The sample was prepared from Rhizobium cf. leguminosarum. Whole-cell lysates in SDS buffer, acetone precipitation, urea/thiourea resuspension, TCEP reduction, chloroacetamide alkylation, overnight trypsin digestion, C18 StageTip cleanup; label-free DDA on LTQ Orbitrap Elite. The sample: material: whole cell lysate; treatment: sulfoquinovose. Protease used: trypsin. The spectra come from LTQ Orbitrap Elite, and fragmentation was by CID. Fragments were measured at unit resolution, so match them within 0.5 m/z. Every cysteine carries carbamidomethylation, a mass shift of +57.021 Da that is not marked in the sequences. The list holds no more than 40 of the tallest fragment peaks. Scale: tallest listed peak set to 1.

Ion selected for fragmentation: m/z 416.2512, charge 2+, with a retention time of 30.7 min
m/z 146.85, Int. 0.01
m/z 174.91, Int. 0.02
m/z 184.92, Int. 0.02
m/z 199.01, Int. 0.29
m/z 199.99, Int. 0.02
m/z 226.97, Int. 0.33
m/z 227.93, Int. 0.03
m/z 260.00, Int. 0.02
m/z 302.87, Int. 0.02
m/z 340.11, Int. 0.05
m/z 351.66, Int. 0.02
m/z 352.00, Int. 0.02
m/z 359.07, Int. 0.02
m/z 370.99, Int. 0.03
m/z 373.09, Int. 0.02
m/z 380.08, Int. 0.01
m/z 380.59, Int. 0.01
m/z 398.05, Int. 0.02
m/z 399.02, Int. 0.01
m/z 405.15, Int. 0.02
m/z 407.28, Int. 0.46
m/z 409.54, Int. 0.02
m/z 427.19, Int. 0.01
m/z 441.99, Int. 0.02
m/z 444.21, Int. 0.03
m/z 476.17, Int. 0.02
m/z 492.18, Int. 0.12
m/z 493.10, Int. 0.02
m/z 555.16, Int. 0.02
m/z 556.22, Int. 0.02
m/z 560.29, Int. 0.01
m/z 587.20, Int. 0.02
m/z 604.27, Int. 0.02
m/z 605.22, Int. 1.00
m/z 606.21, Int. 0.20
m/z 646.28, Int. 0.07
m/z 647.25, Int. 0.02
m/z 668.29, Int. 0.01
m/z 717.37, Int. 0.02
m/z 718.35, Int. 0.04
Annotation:
405.15,y3 +ETR
492.18,y4 +S
605.22,y5 +L
718.35,y6 +I
226.97,b2 +LI
340.11,b3 +L
199.01,a2
407.28,precursor-H2O++
493.10,y4 iso1
606.21,y5 iso1
Matches:
1) LILSETR - 0.99
Modified residues: none | Elemental formula: C36H66N10O12 | Intensity explained: 81% | Observed mass: 830.488 Da | Stretches of unproven order: E5-R7